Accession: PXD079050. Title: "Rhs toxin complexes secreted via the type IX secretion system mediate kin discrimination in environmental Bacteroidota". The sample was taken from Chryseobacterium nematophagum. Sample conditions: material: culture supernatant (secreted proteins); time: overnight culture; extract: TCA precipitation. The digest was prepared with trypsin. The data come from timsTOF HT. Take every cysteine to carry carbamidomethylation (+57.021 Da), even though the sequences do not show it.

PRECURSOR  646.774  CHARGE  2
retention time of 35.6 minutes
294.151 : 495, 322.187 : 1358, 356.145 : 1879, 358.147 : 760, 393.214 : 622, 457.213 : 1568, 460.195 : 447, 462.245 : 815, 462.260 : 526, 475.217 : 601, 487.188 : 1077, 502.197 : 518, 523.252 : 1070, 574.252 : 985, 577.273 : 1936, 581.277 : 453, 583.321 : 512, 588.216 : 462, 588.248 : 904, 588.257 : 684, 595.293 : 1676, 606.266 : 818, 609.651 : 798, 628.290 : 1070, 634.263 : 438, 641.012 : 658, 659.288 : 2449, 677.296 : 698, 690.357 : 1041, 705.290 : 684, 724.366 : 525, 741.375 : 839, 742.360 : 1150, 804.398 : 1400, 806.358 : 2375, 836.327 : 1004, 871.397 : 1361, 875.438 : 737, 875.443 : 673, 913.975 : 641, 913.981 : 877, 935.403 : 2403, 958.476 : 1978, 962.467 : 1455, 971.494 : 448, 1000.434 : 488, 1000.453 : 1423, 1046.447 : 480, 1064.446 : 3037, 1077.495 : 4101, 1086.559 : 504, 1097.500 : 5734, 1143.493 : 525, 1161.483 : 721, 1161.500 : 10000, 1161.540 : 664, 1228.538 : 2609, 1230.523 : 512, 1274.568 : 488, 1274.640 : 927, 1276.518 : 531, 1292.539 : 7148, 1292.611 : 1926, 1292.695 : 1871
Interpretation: MPEEFAMYM[+15.9949]K, probability 0.99
Mods: oxidation on M9
Bonds covered: 8 of 9
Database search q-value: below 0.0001
Precursor neutral mass: 1291.533 Da
Residues the ladder does not order: M9-K10
Fragment annotation: 294.151 (y2), 356.145 (int PEE), 358.147 (b3), 393.214 (y3-CH4SO), 457.213 (y3), 487.188 (b4), 574.252 (int PEEFA), 588.248 (y4), 595.293 (y5-CH4SO), 606.266 (a5), 634.263 (b5), 659.288 (y5), 677.296 (a6), 705.290 (b6), 742.360 (y6-CH4SO), 806.358 (y6), 836.327 (b7), 935.403 (y7), 1000.453 (y8-CH4SO), 1046.447 (y8-H2O), 1064.446 (y8), 1097.500 (y9-CH4SO), 1143.493 (y9-H2O), 1161.500 (y9), 1292.539 (precursor)
Further peaks fit a co-eluting peptide: TLDSANIDWTR, 2+, precursor 646.32. Ions: 462.245 (y3), 577.273 (y4), 690.357 (y5), 804.398 (y6), 875.438 (y7), 962.467 (y8), 1077.495 (y9)